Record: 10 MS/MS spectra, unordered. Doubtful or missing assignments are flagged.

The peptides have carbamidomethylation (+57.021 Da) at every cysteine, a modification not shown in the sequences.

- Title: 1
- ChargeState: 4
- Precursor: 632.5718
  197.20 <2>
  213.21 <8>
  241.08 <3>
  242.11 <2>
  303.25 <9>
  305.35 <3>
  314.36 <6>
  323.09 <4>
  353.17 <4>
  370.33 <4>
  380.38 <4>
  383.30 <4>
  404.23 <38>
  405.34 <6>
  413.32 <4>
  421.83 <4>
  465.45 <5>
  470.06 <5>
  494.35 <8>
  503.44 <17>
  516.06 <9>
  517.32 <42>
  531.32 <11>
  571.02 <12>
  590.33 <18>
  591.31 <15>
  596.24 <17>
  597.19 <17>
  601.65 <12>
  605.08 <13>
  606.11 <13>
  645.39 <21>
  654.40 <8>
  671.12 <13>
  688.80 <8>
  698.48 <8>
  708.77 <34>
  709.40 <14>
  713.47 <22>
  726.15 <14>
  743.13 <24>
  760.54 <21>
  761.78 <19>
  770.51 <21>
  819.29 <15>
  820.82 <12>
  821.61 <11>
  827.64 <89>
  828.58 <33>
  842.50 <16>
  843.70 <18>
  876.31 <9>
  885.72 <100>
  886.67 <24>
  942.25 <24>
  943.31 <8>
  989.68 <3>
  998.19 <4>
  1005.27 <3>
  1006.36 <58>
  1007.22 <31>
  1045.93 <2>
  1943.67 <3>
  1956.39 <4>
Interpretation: [+26.0157]-SKAEAESLYQSKYEELQITAGR (0.65); else something else (0.35)
Fragment matches:
  303.25 y(3)
  323.09 y(6)++
  404.23 y(4)
  405.34 y(4) M+1
  421.83 b(8)++
  503.44 b(9)++
  517.32 y(5)
  590.33 y(10)++
  601.65 b(11)-H2O++
  645.39 y(6)
  654.40 y(11)++
  671.12 b(17)+++
  688.80 y(12)-H2O++
  708.77 b(18)+++
  820.82 b(14)++
  842.50 b(8)
  843.70 y(14)++
  876.31 b(15)-H2O++
  885.72 b(15)++
  942.25 b(16)++
  1005.27 b(9)
  1006.36 b(17)++

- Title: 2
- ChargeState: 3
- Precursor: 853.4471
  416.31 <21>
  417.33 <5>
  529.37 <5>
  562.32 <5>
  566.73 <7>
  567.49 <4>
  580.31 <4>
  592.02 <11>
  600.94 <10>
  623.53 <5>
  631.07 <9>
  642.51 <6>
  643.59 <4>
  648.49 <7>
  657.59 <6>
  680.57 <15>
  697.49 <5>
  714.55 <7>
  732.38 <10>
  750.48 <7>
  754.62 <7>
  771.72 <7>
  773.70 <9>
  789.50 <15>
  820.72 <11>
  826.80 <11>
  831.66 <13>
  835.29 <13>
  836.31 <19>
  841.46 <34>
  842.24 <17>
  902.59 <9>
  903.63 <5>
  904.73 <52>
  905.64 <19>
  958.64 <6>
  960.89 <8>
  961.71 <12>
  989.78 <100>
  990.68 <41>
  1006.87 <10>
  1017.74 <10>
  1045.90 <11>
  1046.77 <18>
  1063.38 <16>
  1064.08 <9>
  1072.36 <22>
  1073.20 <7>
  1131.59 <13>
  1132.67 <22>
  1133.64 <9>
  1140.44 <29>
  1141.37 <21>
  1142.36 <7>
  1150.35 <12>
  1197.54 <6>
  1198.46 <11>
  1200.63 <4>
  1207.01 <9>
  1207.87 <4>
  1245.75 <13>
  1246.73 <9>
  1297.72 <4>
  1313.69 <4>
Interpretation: SIVHPSYNSNTLNNDIM[+15.9949]LIK[+27.9949]LK (0.90)
Error: -0.6 ppm | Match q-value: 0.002 | Protein: Serine protease 1 (PRSS1, P00760) | Location: 93-114 | Organism: Bos taurus
Fragment matches:
  416.31 y(3)
  417.33 y(3) M+1
  529.37 y(4)
  592.02 b(11)-H2O++
  600.94 b(11)++
  623.53 y(10)++
  642.51 y(5)
  648.49 b(12)-H2O++
  657.59 b(12)++
  714.55 b(13)++
  789.50 y(6)
  902.59 y(7)
  903.63 y(7) M+1
  1017.74 y(8)
  1072.36 b(19)++
  1131.59 y(9)
  1150.35 b(20)++
  1200.63 b(11)
  1207.01 b(21)++
  1245.75 y(10)
  1246.73 y(10) M+1
  1313.69 b(12)

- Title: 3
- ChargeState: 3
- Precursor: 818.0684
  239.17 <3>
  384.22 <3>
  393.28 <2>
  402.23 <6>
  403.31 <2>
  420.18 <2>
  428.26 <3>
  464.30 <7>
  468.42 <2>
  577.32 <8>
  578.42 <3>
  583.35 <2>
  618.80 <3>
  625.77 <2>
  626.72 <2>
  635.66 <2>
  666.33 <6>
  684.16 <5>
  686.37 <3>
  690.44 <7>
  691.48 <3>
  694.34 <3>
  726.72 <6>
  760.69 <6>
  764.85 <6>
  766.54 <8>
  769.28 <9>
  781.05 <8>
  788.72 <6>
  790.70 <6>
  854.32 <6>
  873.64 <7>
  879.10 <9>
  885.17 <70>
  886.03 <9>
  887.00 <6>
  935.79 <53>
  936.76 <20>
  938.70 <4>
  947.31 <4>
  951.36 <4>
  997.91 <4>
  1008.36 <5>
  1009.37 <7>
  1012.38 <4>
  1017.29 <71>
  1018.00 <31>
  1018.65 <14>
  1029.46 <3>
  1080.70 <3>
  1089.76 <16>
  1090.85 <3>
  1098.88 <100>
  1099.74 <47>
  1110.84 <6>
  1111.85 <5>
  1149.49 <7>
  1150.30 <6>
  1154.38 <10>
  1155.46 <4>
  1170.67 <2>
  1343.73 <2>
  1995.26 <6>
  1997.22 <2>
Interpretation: [+42.0106]-LTYYTPEYETKDTDILAAFR (0.85); else something else (0.15)
Error: -0.5 ppm | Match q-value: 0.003
Fragment matches:
  239.17 b(2)-H2O
  393.28 y(3)
  402.23 b(3)-H2O
  403.31 b(3)-H2O M+1
  420.18 b(3)
  464.30 y(4)
  577.32 y(5)
  578.42 y(5) M+1
  583.35 b(4)
  625.77 y(11)++
  666.33 b(5)-H2O
  684.16 b(5)
  764.85 b(12)-H2O++
  766.54 y(19)+++
  885.17 y(15)++
  935.79 y(16)++
  938.70 b(15)++
  1017.29 y(17)++
  1089.76 y(18)-H2O++
  1098.88 y(18)++

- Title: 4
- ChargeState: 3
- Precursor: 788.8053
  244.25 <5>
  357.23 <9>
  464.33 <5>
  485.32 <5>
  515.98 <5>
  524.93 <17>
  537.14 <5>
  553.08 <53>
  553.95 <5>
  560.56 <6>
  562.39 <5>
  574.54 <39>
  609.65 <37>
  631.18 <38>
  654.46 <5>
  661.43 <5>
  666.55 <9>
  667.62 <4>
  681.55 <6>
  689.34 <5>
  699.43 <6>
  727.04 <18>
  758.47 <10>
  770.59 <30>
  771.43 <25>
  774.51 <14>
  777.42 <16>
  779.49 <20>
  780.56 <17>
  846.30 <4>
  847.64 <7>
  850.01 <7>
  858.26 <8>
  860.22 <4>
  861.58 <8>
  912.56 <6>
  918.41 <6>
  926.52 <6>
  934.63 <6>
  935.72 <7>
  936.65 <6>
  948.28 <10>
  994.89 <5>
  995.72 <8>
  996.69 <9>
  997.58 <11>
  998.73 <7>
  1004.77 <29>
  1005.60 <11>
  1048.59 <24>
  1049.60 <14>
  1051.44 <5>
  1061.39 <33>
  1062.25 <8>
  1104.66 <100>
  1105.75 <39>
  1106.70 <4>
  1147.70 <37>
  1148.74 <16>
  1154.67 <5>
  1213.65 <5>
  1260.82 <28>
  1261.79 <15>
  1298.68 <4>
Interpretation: [+42.0106]-LLHGVTIASGGVLPNINPVLLPK (0.60); else something else (0.40)
Fragment matches:
  244.25 y(2)
  357.23 y(3)
  515.98 b(11)-H2O++
  524.93 b(11)++
  553.08 y(10)++
  562.39 b(5)
  574.54 b(12)++
  609.65 y(11)++
  631.18 b(13)++
  666.55 y(6)
  667.62 y(6) M+1
  758.47 b(7)-H2O
  780.56 y(7)
  847.64 b(8)
  850.01 b(17)++
  934.63 b(9)
  948.28 b(19)++
  995.72 b(20)-H2O++
  1004.77 b(20)++
  1048.59 b(11)
  1049.60 b(11) M+1
  1061.39 b(21)++
  1104.66 y(10)
  1105.75 y(10) M+1
  1147.70 b(12)
  1148.74 b(12) M+1
  1260.82 b(13)
  1261.79 b(13) M+1

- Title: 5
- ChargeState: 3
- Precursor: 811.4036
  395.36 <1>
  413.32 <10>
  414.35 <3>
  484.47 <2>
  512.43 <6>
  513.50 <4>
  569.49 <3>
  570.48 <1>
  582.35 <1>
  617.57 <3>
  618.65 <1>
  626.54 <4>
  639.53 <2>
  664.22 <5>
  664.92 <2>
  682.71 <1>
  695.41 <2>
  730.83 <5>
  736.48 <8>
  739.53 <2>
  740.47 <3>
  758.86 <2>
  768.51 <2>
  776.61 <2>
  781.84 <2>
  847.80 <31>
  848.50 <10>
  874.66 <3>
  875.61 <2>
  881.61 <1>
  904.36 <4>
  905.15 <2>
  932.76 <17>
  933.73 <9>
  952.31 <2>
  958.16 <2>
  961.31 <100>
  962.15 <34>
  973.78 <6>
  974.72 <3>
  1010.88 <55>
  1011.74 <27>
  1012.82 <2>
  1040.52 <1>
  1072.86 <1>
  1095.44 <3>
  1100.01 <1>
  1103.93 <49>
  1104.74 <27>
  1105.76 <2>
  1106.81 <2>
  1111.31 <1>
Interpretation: [+26.0157]-SLWVGGIGPNVSKDDLEEEFSK (0.85); else something else (0.15)
Error: -0.7 ppm | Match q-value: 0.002
Fragment matches:
  413.32 b(3)
  414.35 b(3) M+1
  512.43 b(4)
  569.49 b(5)
  570.48 b(5) M+1
  626.54 b(6)
  664.22 y(11)++
  739.53 b(7)
  768.51 y(6)
  776.61 b(15)++
  847.80 y(15)++
  904.36 y(16)++
  932.76 y(17)++
  961.31 y(18)++
  1010.88 y(19)++
  1103.93 y(20)++
  1106.81 b(11)

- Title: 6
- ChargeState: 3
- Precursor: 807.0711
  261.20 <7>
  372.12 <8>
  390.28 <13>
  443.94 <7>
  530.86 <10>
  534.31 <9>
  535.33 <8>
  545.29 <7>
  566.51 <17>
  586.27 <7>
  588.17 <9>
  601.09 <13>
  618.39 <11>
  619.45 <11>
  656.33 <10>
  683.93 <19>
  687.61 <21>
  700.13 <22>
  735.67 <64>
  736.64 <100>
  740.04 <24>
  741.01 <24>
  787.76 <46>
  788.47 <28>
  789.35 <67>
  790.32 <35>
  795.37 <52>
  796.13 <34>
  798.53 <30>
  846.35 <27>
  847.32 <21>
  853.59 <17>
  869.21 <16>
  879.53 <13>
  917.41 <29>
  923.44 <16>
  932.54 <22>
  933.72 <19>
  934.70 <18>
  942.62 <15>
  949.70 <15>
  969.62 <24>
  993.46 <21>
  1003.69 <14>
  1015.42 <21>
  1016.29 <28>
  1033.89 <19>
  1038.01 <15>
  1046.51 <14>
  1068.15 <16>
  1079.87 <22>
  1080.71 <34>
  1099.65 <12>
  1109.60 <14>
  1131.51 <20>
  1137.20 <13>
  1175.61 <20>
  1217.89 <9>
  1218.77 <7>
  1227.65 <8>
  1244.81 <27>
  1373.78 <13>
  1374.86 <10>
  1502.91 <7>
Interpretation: LASYLDK[+42.0106]VQALEEANNDLENK (0.65); else [+42.0106]-LASYLDKVQALEEANNDLENK (0.20)
Same sequence; the site is what is uncertain.
Protein: Keratin, type I cytoskeletal 9 (KRT9, P35527) | Location: 164-184 | Organism: Homo sapiens
Fragment matches under the best match:
  261.20 y(2)
  372.12 y(3)-H2O
  390.28 y(3)
  530.86 b(9)++
  566.51 b(10)++
  586.27 y(15)+++
  588.17 y(10)++
  618.39 y(5)
  687.61 b(12)++
  787.76 b(14)++
  846.35 y(7)
  917.41 y(8)
  932.54 b(8)
  993.46 y(17)++
  1015.42 b(18)++
  1046.51 y(9)
  1079.87 b(19)++
  1131.51 b(10)
  1137.20 b(20)++
  1175.61 y(10)
  1244.81 b(11)
  1373.78 b(12)
  1374.86 b(12) M+1
  1502.91 b(13)

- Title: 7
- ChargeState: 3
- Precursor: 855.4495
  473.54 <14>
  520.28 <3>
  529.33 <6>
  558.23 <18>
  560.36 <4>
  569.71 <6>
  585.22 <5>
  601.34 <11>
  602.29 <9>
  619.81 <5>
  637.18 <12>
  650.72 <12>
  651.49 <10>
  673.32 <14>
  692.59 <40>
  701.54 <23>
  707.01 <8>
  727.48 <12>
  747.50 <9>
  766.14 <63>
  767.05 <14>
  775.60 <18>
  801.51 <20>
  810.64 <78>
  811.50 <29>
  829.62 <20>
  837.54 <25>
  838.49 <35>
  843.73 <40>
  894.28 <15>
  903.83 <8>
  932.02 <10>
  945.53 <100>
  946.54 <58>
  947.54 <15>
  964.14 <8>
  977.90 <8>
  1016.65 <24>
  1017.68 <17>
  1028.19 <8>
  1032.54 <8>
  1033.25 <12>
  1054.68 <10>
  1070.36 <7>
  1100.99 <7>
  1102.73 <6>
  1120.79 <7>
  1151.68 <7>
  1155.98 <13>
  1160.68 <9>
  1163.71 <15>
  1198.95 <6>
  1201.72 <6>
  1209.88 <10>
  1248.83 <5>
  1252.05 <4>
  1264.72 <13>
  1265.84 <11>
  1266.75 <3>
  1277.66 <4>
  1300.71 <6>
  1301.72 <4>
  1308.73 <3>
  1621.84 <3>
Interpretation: [+42.0106]-VETGMIKPGM[+15.9949]VVTFAPTGLTTEVK (0.35); else something else (0.65)
Fragment matches:
  473.54 y(9)++
  601.34 b(11)++
  650.72 b(12)++
  673.32 b(6)
  692.59 b(13)-H2O++
  701.54 b(13)++
  747.50 y(7)
  801.51 b(7)
  810.64 b(15)++
  945.53 y(9)
  1016.65 y(10)
  1017.68 y(10) M+1
  1102.73 b(10)
  1163.71 y(11)
  1201.72 b(11)
  1209.88 b(23)++
  1264.72 y(12)
  1265.84 y(12) M+1
  1300.71 b(12)
  1301.72 b(12) M+1

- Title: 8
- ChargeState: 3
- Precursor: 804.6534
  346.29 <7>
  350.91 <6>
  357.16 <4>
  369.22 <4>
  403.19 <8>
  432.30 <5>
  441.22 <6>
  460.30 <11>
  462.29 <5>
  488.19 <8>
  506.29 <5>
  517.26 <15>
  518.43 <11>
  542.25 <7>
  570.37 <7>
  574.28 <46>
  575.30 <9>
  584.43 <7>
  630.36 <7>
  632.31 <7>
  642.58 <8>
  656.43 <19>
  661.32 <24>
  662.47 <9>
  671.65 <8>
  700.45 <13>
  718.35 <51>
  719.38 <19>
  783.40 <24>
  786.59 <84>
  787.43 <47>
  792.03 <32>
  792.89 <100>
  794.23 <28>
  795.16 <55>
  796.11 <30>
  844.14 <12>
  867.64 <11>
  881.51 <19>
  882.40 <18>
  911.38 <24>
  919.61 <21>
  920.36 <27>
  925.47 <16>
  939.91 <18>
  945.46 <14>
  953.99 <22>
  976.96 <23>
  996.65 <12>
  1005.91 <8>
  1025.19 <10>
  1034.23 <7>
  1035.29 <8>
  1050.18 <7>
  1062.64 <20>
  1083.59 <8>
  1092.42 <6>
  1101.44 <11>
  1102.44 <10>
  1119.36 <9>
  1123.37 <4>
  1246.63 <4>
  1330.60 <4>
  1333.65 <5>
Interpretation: GGGGGGYGSGGSSYGS[+27.9949]GGGSYGSGGGGGGGR (0.45); else GGGGGGYGSGGSSYGSGGGS[+27.9949]YGSGGGGGGGR (0.40); else something else (0.15)
Same sequence; the site is what is uncertain.
Protein: Keratin, type II cytoskeletal 1 (KRT1, P04264) | Location: 519-549 | Organism: Homo sapiens
Fragment matches under the best match:
  346.29 y(4)
  403.19 y(5)
  441.22 y(11)++
  460.30 y(6)
  488.19 b(7)-H2O
  506.29 b(7)
  517.26 y(7)
  570.37 y(15)++
  574.28 y(8)
  575.30 y(8) M+1
  632.31 b(9)-H2O
  656.43 y(17)++
  661.32 y(9)
  662.47 y(9) M+1
  718.35 y(10)
  719.38 y(10) M+1
  881.51 y(11)
  925.47 y(23)++
  953.99 y(24)++
  976.96 b(25)++
  1035.29 y(25)++
  1062.64 b(28)++
  1083.59 y(27)-H2O++
  1092.42 y(27)++
  1101.44 b(14)
  1119.36 b(30)++
  1330.60 b(17)

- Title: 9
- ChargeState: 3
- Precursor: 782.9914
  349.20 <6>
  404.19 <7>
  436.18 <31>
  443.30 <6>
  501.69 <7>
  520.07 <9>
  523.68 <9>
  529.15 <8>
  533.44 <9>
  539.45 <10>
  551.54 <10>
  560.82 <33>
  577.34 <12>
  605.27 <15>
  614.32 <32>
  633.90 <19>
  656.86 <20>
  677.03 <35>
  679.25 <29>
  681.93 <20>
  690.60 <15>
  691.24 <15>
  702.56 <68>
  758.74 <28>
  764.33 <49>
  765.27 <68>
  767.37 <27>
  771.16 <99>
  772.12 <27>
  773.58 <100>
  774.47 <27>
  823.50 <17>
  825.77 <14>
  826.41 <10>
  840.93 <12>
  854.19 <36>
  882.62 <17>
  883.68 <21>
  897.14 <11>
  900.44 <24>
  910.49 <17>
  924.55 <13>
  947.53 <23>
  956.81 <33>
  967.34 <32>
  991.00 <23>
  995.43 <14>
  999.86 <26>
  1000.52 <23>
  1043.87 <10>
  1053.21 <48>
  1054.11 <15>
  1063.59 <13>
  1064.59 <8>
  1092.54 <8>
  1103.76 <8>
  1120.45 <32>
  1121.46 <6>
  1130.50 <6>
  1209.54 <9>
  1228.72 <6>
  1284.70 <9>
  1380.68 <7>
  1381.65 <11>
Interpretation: [+27.9949]-HGSGSGQSSSYGPYGSGSGWSSSR (0.30); else HGS[+27.9949]GSGQSSSYGPYGSGSGWSSSR (0.25); else HGSGS[+27.9949]GQSSSYGPYGSGSGWSSSR (0.10); else HGSGSGQSSS[+27.9949]YGPYGSGSGWSSSR (0.10); else something else (0.25)
Same sequence; the site is what is uncertain.
Fragment matches under the best match:
  349.20 y(3)
  436.18 y(4)
  560.82 b(12)++
  605.27 y(5)-NH3 or y(12)-H2O++
  614.32 y(12)++
  633.90 y(13)-H2O++
  679.25 y(6)
  681.93 b(14)-H2O++
  691.24 b(14)++
  825.77 b(18)-H2O++
  900.44 b(10)
  910.49 y(9) or y(18)-NH3++
  947.53 y(19)++ or b(20)-H2O++
  956.81 b(20)++
  967.34 y(10)
  991.00 y(20)++ or b(21)-H2O++
  999.86 b(21)++
  1043.87 b(22)++
  1120.45 b(12)
  1121.46 b(12) M+1
  1130.50 y(11)
  1209.54 y(12)-H2O
  1380.68 b(14)

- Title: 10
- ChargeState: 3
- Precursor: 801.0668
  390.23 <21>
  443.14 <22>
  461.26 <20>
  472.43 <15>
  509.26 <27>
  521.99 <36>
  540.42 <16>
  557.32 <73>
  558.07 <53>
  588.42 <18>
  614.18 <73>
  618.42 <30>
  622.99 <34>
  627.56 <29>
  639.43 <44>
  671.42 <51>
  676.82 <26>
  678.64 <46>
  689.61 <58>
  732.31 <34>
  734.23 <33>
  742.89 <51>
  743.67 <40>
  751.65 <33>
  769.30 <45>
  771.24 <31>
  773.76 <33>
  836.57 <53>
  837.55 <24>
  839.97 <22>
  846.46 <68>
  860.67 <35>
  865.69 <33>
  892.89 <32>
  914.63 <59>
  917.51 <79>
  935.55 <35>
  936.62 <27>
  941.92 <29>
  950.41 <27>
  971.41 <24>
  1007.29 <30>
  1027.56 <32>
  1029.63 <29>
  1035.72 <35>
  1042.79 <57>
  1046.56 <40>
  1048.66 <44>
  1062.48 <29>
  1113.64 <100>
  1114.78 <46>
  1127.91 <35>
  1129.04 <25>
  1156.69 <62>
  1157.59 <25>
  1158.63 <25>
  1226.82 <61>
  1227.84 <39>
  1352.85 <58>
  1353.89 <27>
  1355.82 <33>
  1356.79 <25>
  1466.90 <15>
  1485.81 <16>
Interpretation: AAGATWIQ[+0.9840]LDEPVLVM[+15.9949]DLEGQK (0.65); else something else (0.35)
Fragment matches:
  461.26 y(4)
  540.42 b(6)-H2O
  622.99 y(11)++
  671.42 b(7)
  689.61 y(6)
  734.23 b(14)++
  836.57 y(7)
  837.55 y(7) M+1
  914.63 b(17)++
  935.55 y(8)
  971.41 b(18)++
  1035.72 b(19)++
  1048.66 y(9)
  1466.90 b(14)

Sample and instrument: Sampled organism(s): Arabidopsis thaliana. The protease used was trypsin. Instrument used: LTQ Orbitrap Velos. Fragment masses are of low resolution, good to about 0.5 m/z.